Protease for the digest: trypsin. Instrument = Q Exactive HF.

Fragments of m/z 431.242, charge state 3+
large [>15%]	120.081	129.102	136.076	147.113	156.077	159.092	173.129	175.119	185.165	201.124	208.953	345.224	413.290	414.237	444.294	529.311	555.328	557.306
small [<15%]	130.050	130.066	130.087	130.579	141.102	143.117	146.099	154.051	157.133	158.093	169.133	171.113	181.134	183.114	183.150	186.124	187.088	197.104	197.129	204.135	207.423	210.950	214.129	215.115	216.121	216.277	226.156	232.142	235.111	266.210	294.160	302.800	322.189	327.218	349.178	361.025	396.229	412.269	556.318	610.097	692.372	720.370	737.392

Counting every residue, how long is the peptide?
Peptide length = 11 residues.

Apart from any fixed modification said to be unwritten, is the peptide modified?
No, there is none to report.

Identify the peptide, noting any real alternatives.
GRLTEYQVIGR
Confidence in the match: confident

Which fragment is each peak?
| m/z | ion |
|---|---|
| 136.08 | imm Y |
| 158.09 | y1-NH3+ |
| 175.12 | y1+ |
| 197.10 | b2-NH3+ |
| 214.13 | b2+ |
| 215.12 | y2-NH3+ |
| 232.14 | y2+ |
| 327.22 | b3+ |
| 345.22 | y3+ |
| 444.29 | y4+ |
| 529.31 | a5+ |
| 555.33 | y5-NH3+ |
| 557.31 | b5+ |
| 692.37 | a6+ |
| 720.37 | b6+ |

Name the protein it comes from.
60S ribosomal protein L20 (An01g03580, A0AAJ6QA93, Aspergillus niger), residues 28 to 38 (other genes whose proteins hold it: 4).

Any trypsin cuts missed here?
1 skipped, after R2.